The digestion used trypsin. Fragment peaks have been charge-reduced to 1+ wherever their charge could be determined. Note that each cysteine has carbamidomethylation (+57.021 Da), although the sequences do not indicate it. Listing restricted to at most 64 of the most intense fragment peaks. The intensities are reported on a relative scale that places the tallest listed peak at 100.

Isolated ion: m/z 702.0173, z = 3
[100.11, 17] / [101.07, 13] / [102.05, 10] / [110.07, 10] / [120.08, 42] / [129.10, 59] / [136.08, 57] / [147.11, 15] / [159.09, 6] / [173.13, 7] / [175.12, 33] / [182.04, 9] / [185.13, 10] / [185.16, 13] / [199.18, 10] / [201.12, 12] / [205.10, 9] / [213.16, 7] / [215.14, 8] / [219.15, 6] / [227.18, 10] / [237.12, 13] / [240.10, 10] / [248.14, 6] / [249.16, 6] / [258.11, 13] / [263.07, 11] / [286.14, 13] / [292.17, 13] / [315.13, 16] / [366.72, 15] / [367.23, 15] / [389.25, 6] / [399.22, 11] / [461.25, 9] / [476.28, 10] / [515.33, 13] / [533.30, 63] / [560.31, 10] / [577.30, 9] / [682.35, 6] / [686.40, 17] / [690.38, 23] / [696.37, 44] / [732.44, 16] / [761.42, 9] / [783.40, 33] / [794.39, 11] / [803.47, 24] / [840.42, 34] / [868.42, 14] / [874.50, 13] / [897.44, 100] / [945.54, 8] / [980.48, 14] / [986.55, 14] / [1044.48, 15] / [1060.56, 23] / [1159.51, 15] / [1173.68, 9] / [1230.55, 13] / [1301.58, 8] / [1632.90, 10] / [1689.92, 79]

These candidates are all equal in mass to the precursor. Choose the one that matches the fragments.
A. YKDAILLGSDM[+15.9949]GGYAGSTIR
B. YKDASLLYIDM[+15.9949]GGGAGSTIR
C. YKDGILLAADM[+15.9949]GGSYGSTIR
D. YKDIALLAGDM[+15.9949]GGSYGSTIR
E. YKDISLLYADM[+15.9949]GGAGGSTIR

C
The b and y ion matches total 7 for A, 5 for B, 19 for C, 13 for D and 5 for E.

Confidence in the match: very high
Peak assignments:
  136.08 immonium Y
  175.12 y1
  185.13 LA internal
  199.18 IL-CO internal
  215.14 TI internal
  227.18 IL internal
  258.11 AAD internal
  263.07 DM[+15.9949] internal
  286.14 DGI internal
  292.17 b2
  389.25 y3
  399.22 DGIL internal
  476.28 y4
  533.30 y5
  577.30 b5
  690.38 b6
  696.37 y6
  783.40 y7
  803.47 b7
  840.42 y8
  874.50 b8
  897.44 y9
  945.54 b9
  980.48 y10-CH4SO
  1044.48 y10
  1060.56 b10
  1159.51 y11
  1230.55 y12
  1301.58 y13